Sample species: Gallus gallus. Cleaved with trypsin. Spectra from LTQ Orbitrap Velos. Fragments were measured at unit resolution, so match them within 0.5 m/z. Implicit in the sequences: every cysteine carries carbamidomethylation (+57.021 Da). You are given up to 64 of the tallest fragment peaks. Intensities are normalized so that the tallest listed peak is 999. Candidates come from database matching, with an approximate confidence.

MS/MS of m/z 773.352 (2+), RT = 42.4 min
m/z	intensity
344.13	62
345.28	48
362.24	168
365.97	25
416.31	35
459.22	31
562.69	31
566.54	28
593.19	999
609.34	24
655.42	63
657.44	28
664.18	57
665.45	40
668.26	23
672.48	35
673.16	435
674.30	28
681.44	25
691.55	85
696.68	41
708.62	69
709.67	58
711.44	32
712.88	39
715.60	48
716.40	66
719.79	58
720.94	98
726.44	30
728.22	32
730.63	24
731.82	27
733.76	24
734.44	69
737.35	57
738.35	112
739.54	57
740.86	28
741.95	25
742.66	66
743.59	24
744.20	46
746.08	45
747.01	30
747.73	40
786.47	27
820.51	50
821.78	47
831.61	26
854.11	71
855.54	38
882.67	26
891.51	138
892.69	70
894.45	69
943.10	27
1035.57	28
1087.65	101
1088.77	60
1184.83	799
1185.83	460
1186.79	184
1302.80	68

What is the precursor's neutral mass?
(m/z − 1.00728) × 2 = 1544.689 Da.

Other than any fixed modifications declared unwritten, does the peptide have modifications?
No reportable modification.

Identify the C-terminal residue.
Lysine, i.e. K.

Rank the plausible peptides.
- NSCPPVAEEFGNPK | 99%

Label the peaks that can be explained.
b3-18 344.13 | b3 362.24 | b4 459.22 | y11^2 593.19 | b6 655.42 | y12^2 673.16 | y6 691.55 | y13^2 716.40 | b7 726.44 | y7 820.51 | b8 855.54 | y8 891.51 | y8 iso1 892.69 | y10 1087.65 | y10 iso1 1088.77 | y11 1184.83 | y11 iso1 1185.83 | b12 1302.80

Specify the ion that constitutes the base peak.
Ion: y11^2. m/z: 593.19. Corresponds to the last 11 residues (PPVAEEFGNPK), charge 2+.